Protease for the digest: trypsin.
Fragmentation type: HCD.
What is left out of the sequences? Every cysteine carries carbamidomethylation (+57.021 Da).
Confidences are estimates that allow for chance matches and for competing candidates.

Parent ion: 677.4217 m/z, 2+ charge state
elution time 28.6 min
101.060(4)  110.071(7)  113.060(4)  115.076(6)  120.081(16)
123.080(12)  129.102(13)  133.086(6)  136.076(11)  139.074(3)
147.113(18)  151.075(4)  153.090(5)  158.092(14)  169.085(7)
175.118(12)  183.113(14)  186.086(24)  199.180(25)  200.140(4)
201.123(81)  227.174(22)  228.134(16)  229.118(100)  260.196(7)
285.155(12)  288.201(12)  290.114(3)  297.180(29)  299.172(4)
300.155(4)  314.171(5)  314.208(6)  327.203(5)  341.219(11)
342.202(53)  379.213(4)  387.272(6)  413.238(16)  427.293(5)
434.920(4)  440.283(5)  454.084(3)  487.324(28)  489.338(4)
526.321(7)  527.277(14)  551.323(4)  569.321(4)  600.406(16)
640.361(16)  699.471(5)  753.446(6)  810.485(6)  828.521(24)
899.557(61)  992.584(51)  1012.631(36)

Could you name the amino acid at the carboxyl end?
Lysine, i.e. K.

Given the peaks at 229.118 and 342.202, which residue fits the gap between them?
gap=113.084; residue=leucine or isoleucine (L/I); residue mass=113.084

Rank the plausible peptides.
N[Deamidated]LLLAEVINIIK (very high, 99%)

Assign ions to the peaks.
y1-H2O: 129.102
y1: 147.113
int LL-CO: 199.180
int IN-CO: 200.140
a2: 201.123
int LL: 227.174
int IN: 228.134
b2: 229.118
y2: 260.196
int AEV: 300.155
int LAE: 314.171
a3: 314.208
int VIN: 327.203
int INI: 341.219
b3: 342.202
int LAEV: 413.238
int VINI: 440.283
y4: 487.324
b5: 526.321
y5: 600.406
y6: 699.471
y7: 828.521
y8: 899.557
y9: 1012.631

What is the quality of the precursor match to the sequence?
Calculated m/z 677.4212 implies an error of +0.7 ppm.

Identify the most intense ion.
Identity of m/z 229.118: b2 - the first 2 residues (NL), charge 1+.

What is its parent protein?
4-aminobutyrate aminotransferase, mitochondrial (ABAT, P80404), residues 389 to 400.

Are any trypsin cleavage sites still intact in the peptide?
No missed cleavages.